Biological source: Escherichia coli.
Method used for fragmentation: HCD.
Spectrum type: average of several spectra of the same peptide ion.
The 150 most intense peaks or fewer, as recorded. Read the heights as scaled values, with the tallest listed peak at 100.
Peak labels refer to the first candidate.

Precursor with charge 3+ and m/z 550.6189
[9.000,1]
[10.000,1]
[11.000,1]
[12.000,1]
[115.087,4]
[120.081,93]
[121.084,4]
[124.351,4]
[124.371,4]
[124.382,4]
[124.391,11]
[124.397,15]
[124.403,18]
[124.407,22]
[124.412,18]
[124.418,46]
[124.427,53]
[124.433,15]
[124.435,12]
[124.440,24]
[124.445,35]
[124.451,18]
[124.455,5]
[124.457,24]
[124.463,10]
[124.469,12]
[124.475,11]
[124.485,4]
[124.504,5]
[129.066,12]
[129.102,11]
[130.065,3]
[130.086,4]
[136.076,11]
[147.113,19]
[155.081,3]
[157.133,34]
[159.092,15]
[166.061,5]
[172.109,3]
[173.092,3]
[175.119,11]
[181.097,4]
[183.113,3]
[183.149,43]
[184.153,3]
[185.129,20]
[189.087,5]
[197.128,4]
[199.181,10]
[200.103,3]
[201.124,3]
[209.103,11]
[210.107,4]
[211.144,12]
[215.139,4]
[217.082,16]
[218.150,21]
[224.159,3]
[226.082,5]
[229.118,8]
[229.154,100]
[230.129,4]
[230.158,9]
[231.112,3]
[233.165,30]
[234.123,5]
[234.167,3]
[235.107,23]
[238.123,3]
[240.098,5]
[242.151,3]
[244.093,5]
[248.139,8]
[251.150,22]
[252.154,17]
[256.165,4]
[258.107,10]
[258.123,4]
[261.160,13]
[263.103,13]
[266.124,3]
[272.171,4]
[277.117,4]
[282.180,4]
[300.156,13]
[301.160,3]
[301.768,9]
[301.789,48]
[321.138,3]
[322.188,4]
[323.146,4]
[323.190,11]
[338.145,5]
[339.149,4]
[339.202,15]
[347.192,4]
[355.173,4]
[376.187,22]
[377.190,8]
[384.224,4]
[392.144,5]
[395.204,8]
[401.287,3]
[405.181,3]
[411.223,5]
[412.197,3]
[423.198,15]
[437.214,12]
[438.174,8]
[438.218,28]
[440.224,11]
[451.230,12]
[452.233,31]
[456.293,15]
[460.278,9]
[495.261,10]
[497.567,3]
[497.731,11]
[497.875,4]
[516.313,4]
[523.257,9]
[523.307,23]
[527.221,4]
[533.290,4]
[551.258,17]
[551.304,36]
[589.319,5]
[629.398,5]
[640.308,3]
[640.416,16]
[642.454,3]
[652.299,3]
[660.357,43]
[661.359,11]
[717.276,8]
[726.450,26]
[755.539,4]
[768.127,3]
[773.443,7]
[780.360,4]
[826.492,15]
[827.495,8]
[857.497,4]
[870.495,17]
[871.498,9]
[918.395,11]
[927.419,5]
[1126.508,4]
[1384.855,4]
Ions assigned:
120.08: immonium F
660.36: y6
233.17: a2
376.19: b3
218.15: y2
147.11: y1
870.50: y8
261.16: b2
661.36: y6 M+1
129.10: y1-H2O
495.26: a4
523.26: b4
460.28: y4
871.50: y8 M+1
377.19: b3 M+1
773.44: y7
589.32: y5
347.19: y3
130.09: y1-NH3
780.36: b6
121.08: immonium F M+1
201.12: y2-NH3
652.30: b5
234.17: a2 M+1
Best hit: FLDFEQPIAELEAK
How sure: 99%
Modifications: none
Chemical formula: C77H116N16O24
Theoretical neutral mass: 1648.8348 Da